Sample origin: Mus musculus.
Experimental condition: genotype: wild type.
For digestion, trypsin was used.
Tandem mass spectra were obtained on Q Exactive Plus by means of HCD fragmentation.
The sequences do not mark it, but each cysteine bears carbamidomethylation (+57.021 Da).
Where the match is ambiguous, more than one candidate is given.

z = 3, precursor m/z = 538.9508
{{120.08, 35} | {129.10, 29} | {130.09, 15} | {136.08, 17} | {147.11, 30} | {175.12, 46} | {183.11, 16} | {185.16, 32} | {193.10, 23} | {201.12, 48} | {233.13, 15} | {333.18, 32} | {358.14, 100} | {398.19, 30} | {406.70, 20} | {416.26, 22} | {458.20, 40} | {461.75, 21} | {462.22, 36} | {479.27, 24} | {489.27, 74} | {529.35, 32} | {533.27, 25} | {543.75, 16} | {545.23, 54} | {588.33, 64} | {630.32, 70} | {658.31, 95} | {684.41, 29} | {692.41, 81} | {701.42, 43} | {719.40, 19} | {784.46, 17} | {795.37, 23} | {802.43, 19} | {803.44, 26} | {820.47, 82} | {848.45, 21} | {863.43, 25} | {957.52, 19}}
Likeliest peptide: RDADSIHQYLLQR, probability 99%
Theoretical neutral mass: 1613.8274 Da; Error: +2.0 ppm; Backbone bonds with an ion: 8 of 12; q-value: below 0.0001; Protein match: Puromycin-sensitive aminopeptidase (Npepps, Q11011); Residues: 901-913; Species: Mus musculus; Residues whose order the peaks leave open: R1-D4, L11-Q12
Annotation:
imm. Y	136.08
y1	175.12
internal SI-H2O	183.11
internal SI	201.12
b7^2	398.19
y3	416.26
b4	458.20
b8^2	462.22
y7^2	479.27
y4	529.35
p-NH3^3	533.27
b9^2	543.75
b5	545.23
a6	630.32
b6	658.31
y5	692.41
b7	795.37
y6-NH3	803.44
y6	820.47
y7	957.52